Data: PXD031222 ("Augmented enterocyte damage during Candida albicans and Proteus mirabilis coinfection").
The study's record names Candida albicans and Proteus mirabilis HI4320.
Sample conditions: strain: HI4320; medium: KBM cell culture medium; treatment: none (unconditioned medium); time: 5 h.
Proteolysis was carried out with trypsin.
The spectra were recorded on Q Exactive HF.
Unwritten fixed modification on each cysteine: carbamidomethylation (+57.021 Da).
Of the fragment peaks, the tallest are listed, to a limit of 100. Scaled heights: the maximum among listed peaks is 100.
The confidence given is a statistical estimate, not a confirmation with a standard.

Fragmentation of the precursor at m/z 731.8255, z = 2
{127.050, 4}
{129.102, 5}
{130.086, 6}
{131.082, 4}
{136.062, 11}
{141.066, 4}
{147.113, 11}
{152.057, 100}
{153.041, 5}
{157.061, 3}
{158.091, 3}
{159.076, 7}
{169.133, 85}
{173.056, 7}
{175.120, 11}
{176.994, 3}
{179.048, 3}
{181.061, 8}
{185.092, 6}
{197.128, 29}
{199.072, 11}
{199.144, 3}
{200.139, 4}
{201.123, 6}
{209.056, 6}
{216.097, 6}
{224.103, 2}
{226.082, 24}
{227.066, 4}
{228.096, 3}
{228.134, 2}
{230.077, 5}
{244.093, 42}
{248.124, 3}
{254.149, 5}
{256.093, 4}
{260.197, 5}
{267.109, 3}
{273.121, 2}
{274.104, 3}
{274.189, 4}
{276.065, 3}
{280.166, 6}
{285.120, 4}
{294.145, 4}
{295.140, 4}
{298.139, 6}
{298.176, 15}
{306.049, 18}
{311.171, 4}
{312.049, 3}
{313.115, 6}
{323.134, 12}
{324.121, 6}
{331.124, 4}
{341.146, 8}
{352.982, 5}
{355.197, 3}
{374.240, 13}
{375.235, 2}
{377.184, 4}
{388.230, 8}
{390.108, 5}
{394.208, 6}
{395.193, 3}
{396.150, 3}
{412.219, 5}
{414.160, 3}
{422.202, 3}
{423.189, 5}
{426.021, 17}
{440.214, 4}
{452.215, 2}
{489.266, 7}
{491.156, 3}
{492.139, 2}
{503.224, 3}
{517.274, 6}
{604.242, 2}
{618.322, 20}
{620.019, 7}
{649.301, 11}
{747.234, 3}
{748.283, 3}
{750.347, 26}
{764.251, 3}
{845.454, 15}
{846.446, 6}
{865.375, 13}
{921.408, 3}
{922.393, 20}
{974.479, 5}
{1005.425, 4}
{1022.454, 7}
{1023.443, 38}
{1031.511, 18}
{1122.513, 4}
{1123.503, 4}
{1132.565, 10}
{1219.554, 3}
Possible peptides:
1. ENPVTGN[Deamidated]TCDNIK, probability 0.99
Theoretical neutral mass: 1461.6406 Da
Precursor error: -2.8 ppm
Matched intensity: 37%
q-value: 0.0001
From protein: Outer membrane protein A (ompA, B4EVD6)
Location: 319-331
Species: Proteus mirabilis
Order not fixed by the main ion series: E1-N2
Assignments:
129.102 y1-H2O
130.086 y1-NH3
147.113 y1
216.097 a2
226.082 b2-H2O
227.066 b2-NH3
244.093 b2
256.093 internal TGN[Deamidated]-H2O
260.197 y2
274.104 internal TGN[Deamidated]
280.166 internal PVT-H2O
298.176 internal PVT
311.171 internal NPV
323.134 b3-H2O
324.121 b3-NH3
341.146 b3
355.197 internal PVTG
374.240 y3
390.108 internal CDN
412.219 a4
422.202 b4-H2O
423.189 b4-NH3
440.214 b4
489.266 y4
491.156 internal TCDN
492.139 internal N[Deamidated]TCD
503.224 y9-H2O++
649.301 y5
750.347 y6
865.375 y7
922.393 y8
1005.425 y9-H2O
1023.443 y9
1122.513 y10
1219.554 y11